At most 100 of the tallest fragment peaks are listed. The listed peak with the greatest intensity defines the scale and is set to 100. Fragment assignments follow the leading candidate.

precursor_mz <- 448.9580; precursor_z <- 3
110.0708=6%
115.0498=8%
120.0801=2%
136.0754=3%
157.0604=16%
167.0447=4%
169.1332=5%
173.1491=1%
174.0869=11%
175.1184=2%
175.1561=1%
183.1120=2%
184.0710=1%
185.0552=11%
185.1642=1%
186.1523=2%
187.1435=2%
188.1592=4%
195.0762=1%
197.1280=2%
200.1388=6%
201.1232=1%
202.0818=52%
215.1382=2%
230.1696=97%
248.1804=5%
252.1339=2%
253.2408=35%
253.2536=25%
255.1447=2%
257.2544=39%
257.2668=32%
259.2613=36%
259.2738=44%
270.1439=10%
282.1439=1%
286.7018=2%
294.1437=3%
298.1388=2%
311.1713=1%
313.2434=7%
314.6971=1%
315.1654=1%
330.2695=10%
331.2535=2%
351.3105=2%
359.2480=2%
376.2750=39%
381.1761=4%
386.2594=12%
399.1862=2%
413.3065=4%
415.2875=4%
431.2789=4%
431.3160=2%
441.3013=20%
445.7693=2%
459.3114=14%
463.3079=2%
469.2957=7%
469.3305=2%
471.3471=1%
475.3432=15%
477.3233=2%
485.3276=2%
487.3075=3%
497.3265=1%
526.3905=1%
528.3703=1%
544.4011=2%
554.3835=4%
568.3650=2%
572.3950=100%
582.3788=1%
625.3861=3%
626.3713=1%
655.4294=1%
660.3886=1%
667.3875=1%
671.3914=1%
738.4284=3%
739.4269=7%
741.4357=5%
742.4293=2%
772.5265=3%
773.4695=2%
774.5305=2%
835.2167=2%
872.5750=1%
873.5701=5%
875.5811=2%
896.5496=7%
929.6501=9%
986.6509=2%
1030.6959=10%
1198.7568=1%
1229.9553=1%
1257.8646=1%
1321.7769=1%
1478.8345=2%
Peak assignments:
- 572.3950: y3
- 230.1696: intact tag
- 202.0818: b2
- 376.2750: y1
- 475.3432: y2
- 174.0869: a2
- 185.0552: b2-NH3
- 1030.6959: y5
- 929.6501: y4
- 554.3835: y3-H2O
- 773.4695: b5
- 359.2480: y1-NH3
- 298.1388: b3-NH3
- 399.1862: b4-NH3
- 286.7018: y3++
- 315.1654: b3
- 655.4294: internal TK(+229.16)PV
- 184.0710: b2-H2O
Call: SNITK(+229.16)PVK(+229.16) (almost certain)
Calculated mass: 1343.8542 Da | Bonds covered: 6 of 7 | Species: Mytilus galloprovincialis | Neutral mass: 1343.852 Da | Residues whose order the peaks leave open: S1-N2

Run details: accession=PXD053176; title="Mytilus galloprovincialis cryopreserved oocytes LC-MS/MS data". The sample derives from Mytilus galloprovincialis. Recorded for this sample: material: oocytes; multiplexed conditions: seawater control, DMSO 1.5 M, ethylene glycol 1.5 M, each cryoprotectant with flash freezing or monitored slow freezing; fraction: 5. Proteolytic enzyme: trypsin. Instrument: LTQ Orbitrap Elite.